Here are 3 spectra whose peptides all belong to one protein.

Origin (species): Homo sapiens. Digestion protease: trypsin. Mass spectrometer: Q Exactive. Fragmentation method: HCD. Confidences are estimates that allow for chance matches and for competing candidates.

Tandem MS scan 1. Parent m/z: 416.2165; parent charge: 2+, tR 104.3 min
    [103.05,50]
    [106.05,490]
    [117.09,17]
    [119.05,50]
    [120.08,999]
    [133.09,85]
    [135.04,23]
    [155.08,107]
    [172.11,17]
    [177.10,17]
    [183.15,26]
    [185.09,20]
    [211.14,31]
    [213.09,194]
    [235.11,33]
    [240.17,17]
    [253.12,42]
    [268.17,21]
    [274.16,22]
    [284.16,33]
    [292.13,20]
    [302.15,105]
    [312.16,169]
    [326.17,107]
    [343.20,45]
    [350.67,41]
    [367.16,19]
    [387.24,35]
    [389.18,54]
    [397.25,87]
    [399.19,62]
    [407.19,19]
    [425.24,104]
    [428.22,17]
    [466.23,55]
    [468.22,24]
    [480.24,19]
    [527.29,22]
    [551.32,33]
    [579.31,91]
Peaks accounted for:
106.05 → y1
120.08 → imm F
155.08 → int. PG
183.15 → a2
185.09 → int. PD-28
211.14 → b2
213.09 → int. PD
235.11 → y2-18
253.12 → y2
292.13 → y3-18
302.15 → int. PGF
312.16 → int. PDV
326.17 → b3
389.18 → y4-18
397.25 → a4
407.19 → y4
425.24 → b4
466.23 → int. PDVPG
551.32 → a6
579.31 → b6
First choice: IPDVPGFS, 95%

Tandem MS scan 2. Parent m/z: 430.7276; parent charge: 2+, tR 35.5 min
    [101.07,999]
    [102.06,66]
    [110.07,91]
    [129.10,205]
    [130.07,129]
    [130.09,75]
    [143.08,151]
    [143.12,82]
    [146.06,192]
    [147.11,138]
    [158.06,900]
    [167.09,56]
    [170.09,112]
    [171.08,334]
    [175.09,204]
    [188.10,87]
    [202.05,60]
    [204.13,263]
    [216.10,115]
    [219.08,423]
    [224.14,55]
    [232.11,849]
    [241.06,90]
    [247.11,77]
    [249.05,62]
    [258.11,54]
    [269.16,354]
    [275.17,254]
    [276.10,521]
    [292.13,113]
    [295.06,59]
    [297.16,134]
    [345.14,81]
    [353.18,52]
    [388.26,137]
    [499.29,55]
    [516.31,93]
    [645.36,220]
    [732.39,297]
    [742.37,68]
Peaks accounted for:
101.07 → a1
102.06 → imm E
129.10 → y1-18
130.09 → y1-17
147.11 → y1
188.10 → a2
204.13 → y2
216.10 → b2
275.17 → y3
345.14 → b3
388.26 → y4
499.29 → y5-17
516.31 → y5
645.36 → y6
732.39 → y7
First choice: [Carbamidomethyl]-ASEQLAGK, 85%

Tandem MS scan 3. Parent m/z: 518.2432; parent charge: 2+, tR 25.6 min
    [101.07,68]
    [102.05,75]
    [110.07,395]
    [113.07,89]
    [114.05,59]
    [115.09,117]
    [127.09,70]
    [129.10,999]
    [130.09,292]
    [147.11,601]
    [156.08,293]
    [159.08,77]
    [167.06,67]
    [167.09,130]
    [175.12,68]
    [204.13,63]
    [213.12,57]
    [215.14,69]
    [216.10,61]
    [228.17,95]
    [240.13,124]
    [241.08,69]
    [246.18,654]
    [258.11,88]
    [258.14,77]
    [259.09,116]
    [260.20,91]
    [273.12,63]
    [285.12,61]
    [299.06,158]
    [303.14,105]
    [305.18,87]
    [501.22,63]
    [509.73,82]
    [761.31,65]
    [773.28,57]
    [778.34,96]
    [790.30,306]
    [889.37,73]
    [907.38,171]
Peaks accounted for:
101.07 → imm Q
102.05 → imm E
129.10 → y1-18
130.09 → y1-17
147.11 → y1
228.17 → y2-18
240.13 → b2-18
246.18 → y2
258.11 → int. EQ
258.14 → b2
509.73 → precursor-17^2
761.31 → y6-17
773.28 → b6-17
778.34 → y6
790.30 → b6
889.37 → b7
907.38 → y7
First choice: KEQEC[Carbamidomethyl]DVK, 98%

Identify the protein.
Arginase-1 (ARG1, P05089).

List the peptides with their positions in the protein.
KEQECDVK (41-48), ASEQLAGK (76-83), IPDVPGFS (156-163).

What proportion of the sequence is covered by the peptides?
24/322 residues (7%).